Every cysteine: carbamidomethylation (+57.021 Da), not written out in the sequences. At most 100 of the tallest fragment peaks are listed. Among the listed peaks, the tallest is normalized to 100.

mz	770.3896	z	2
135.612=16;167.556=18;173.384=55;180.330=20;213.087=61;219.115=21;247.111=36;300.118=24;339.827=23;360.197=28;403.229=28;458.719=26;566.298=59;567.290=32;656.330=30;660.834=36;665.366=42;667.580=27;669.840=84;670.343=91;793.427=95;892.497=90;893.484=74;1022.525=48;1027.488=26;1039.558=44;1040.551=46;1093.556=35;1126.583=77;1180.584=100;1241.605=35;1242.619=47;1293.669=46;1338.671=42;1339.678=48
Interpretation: M(ox)VLSAEIEALYER (confidence 90%)
Mods: oxidation on M1
Monoisotopic mass: 1538.7650 Da
Mass error: -0.3 ppm
Share of listed intensity explained: 24%
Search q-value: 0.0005
Protein's organism: Ferrimicrobium acidiphilum
Residues the ladder does not order: M1-V2, I7-R13
Annotated peaks:
- a2, 219.115
- b2, 247.111
- b3, 360.197
- y7, 893.484
- y8, 1022.525
- y9, 1093.556
- y10, 1180.584
- y11, 1293.669

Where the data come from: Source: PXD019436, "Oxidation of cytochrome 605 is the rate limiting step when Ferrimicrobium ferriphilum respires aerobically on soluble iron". The sample was sourced from Ferrimicrobium acidiphilum DSM 19497. The sample: strain: DSM 19497; material: cells. The digest was prepared with trypsin. MS2 spectra: HCD, acquired on Orbitrap Fusion.